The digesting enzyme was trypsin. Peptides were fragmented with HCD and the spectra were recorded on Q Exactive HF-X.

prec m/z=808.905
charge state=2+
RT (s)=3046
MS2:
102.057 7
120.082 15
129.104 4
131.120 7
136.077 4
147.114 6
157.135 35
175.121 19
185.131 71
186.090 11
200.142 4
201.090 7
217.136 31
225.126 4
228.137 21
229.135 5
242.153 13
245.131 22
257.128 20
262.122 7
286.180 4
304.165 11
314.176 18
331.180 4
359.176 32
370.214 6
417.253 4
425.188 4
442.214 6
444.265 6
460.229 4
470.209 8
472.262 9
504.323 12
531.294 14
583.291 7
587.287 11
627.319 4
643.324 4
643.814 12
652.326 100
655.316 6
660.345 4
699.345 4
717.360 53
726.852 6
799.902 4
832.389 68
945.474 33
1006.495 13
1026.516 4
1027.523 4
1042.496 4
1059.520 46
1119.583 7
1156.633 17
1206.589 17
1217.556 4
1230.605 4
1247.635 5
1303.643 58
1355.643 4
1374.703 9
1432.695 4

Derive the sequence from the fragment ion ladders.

Taking the precursor at m/z 808.905 with its charge of 2+, we get a neutral mass of 1615.795 Da.

From the C-terminus, the y series, with water plus one proton (19.018) as its origin:
y1 175.121: +156.103 = R
y2 304.165: +129.044 = E
y3 417.253: +113.088 = L/I
y4 531.294: +114.041 = N
y5 660.345: +129.051 = E
y6 717.360: +57.015 = G
y7 832.389: +115.029 = D
y8 945.474: +113.085 = L/I
y9 1059.520: +114.046 = N
y10 1206.589: +147.069 = F
y11 1303.643: +97.054 = P
y12 1432.695: +129.052 = E
Difference between MH+ and the last y ion: 184.11 = possibly A + L/I (order not shown)

b-ion series, N-terminus onward, starting at 1.007 (a proton):
b2 185.131: +184.124 = possibly A + L/I (order not shown)
b3 314.176: +129.045 = E

Putting the steps together: [gap 184.124]EPFNLDGENLER. This is not a full sequence. Any L could be I.

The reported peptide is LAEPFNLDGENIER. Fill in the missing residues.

The gap of 184.124 is LA, calculated 184.121.
Whole peptide: calculated 1615.784 Da, measured 1615.795.

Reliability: strong, 90%
Ions assigned: Imm-E at 102.06, Imm-F at 120.08, a2 at 157.14, y1 at 175.12, b2 at 185.13, int. NL-CO at 200.14, int. AE at 201.09, int. PF-CO at 217.14, int. NL at 228.14, int. PF at 245.13, int. FN at 262.12, a3 at 286.18, y2 at 304.17, b3 at 314.18, int. PFN at 359.18, y3 at 417.25, int. PFNL at 472.26, y4 at 531.29, int. PFNLD at 587.29, y11-H2O++ at 643.32, y11-NH3++ at 643.81, y11++ at 652.33, b6-NH3 at 655.32, y5 at 660.35, y6-H2O at 699.35, y6 at 717.36, parent-H2O++ at 799.90, y7 at 832.39, y8 at 945.47, y9-NH3 at 1042.50, y9 at 1059.52, y10 at 1206.59, y11 at 1303.64, y12 at 1432.70